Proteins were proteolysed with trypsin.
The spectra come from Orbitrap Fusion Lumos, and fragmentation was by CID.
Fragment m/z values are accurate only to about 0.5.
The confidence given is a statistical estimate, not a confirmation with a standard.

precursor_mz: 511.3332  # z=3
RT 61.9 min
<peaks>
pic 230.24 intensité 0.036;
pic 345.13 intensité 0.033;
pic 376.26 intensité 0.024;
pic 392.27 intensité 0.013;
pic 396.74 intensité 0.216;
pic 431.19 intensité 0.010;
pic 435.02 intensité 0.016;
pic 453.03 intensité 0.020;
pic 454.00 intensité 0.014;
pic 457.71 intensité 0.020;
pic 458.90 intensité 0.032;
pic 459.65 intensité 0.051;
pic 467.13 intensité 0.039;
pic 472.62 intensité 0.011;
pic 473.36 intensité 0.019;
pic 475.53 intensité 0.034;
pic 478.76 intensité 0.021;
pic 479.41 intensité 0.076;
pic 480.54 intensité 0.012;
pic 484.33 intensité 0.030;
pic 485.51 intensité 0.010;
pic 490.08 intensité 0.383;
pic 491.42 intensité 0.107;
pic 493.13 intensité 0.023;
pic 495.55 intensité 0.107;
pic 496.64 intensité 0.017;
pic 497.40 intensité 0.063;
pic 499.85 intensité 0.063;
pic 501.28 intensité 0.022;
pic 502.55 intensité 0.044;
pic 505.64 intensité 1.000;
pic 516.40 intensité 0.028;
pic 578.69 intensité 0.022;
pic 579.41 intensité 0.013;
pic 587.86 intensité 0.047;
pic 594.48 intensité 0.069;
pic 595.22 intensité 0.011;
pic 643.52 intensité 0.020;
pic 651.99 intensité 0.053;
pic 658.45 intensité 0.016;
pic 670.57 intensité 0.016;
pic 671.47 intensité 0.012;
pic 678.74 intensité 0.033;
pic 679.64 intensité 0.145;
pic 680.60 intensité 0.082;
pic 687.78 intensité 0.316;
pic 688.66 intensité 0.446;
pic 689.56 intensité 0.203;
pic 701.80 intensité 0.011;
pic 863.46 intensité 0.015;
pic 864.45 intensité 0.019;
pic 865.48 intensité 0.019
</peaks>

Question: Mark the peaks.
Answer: 376.26 y1 +K[TMT6plex]; 467.13 y4²⁺ +AQK[TMT6plex]; 516.40 y5²⁺ +V; 594.48 y6²⁺ +R; 396.74 y6³⁺; 345.13 b1 +[TMT6plex]-D; 501.28 b2 +R; 484.33 b2-NH3; 505.64 p-H2O³⁺; 485.51 b2-NH3 13C

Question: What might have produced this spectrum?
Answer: [TMT6plex]-DRVAQK[TMT6plex]K[TMT6plex] - 0.98

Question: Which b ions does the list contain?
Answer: b1 and b2.

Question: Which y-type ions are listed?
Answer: y1, y4, y5 and y6.

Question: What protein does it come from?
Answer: Large ribosomal subunit protein uL18 (Rpl5, P09895), residues 278 to 284; the same sequence is also encoded elsewhere (other genes: 1).